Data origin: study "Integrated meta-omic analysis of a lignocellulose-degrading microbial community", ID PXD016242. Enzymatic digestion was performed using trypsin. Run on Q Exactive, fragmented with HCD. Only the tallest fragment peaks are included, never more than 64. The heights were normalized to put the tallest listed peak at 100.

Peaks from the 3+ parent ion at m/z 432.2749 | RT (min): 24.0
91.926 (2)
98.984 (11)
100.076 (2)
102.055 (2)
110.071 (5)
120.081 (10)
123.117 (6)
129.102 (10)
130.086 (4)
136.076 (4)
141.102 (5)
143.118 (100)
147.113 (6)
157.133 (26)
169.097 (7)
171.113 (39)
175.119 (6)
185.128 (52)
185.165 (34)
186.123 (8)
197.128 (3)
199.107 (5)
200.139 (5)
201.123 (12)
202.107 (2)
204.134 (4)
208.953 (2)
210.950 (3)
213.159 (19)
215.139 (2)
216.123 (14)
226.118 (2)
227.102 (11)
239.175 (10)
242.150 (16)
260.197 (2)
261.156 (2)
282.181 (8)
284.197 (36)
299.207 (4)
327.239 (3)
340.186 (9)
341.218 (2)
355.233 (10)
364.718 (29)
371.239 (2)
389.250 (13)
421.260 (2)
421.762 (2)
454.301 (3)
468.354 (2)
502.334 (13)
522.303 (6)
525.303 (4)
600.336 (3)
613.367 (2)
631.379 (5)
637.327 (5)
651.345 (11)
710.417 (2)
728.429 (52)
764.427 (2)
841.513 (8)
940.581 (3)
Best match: AVALVIPELK(cam)GK 0.70
Precursor neutral mass: 1293.803 Da
Peak assignments: 147.11 = y1, 204.13 = y2, 389.25 = y3, 502.33 = y4, 631.38 = y5, 728.43 = y6, 364.72 = y6²⁺, 841.51 = y7, 421.26 = y7²⁺, 940.58 = y8, 171.11 = b2, 242.15 = b3, 355.23 = b4, 454.30 = b5, 129.10 = y1-H2O, 130.09 = y1-NH3, 186.12 = y2-H2O, 371.24 = y3-H2O, 613.37 = y5-H2O, 710.42 = y6-H2O, 143.12 = a2, 327.24 = a4, 157.13 = AL-CO internal, 185.13 = AL internal, 185.17 = LV-CO internal, 199.11 = PE-CO internal, 213.16 = LV internal, 227.10 = PE internal, 284.20 = VAL internal, 299.21 = LK(cam) internal, 340.19 = IPE internal, 525.30 = PELK(cam) internal, 102.06 = immonium E, 421.76 = y7²⁺ 13C